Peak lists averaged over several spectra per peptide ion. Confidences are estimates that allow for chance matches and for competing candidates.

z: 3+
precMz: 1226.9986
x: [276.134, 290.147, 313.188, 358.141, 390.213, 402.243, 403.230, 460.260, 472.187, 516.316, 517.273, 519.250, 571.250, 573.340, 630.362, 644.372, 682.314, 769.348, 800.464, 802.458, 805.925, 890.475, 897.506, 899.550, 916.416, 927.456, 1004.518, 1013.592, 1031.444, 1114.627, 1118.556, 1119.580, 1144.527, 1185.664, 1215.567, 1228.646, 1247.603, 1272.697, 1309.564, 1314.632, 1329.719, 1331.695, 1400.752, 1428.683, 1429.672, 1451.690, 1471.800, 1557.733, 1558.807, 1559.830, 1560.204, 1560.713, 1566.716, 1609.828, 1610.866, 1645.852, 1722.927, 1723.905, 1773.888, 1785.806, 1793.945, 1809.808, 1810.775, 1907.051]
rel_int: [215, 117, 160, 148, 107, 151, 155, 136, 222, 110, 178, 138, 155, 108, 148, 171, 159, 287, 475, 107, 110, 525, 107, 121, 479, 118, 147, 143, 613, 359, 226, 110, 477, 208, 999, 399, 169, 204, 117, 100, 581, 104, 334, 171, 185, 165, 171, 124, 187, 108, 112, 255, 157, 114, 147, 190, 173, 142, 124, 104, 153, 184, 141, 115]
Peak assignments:
290.147	y2
313.188	internal ALQ
403.230	y3
516.316	y4
644.372	y5
800.464	y7
1114.627	y10
1185.664	y11
1272.697	y12
1329.719	y13
1400.752	y14
1471.800	y15
1558.807	y16
1559.830	y16 isotope
1645.852	y17
Sequence: AVAFLGTAIDSTHPKVLALQSSAAGSATNVGVQILDR
ID confidence: 90%
Mods: none
Theoretical neutral mass: 3677.9741 Da
Bonds covered: 13 of 36
Order not fixed by the main ion series: A1-Q20, T28-V30, G31-V32, D36-R37

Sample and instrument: The sample was obtained from Escherichia coli. Fragmented by HCD.